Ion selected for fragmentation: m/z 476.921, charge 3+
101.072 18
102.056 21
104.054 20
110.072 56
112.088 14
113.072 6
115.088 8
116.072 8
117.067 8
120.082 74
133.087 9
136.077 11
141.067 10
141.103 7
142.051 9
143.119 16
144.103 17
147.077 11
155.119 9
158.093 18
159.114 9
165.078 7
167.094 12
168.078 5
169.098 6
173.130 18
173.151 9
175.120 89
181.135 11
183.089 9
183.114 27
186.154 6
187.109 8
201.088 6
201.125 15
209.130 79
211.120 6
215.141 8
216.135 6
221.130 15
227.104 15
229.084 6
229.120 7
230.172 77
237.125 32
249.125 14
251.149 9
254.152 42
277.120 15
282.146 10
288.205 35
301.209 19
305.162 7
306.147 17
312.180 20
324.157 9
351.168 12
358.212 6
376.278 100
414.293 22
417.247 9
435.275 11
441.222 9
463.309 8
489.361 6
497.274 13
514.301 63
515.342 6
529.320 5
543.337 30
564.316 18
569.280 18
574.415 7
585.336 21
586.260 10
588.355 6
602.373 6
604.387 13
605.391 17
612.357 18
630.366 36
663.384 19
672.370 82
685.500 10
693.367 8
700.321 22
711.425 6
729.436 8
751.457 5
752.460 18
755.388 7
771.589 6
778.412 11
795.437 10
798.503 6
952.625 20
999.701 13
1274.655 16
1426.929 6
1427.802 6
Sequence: (tmt)-AIESVMQEHR
Confidence in the match: confident
Theoretical neutral mass: 1427.7394 Da
Explained intensity: 30%
Cleavages seen: 9 of 9
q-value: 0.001
Residues the ladder does not order: none
Explained peaks: 101.07 is imm Q | 102.06 is imm E | 104.05 is imm M | 110.07 is imm H | 112.09 is imm R-NH3 | 158.09 is y_1-NH3 | 175.12 is y_1 | 230.17 is tag ion | 301.21 is b_1 | 312.18 is y_2 | 414.29 is b_2 | 441.22 is y_3 | 515.34 is a_3 | 543.34 is b_3 | 569.28 is y_4 | 602.37 is a_4 | 612.36 is b_4-H2O | 630.37 is b_4 | 700.32 is y_5 | 711.43 is b_5-H2O | 729.44 is b_5

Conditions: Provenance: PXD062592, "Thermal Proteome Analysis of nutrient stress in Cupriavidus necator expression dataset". Species: Cupriavidus necator H16. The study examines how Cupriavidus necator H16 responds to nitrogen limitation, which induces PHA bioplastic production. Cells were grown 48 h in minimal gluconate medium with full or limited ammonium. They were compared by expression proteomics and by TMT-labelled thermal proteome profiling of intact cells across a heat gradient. Sample conditions: strain: H16; material: cells. The protein sample was treated with trypsin for digestion. Instrument | Q Exactive. These are deconvoluted peaks, so an ion of higher charge, the precursor included, can appear at its 1+ m/z.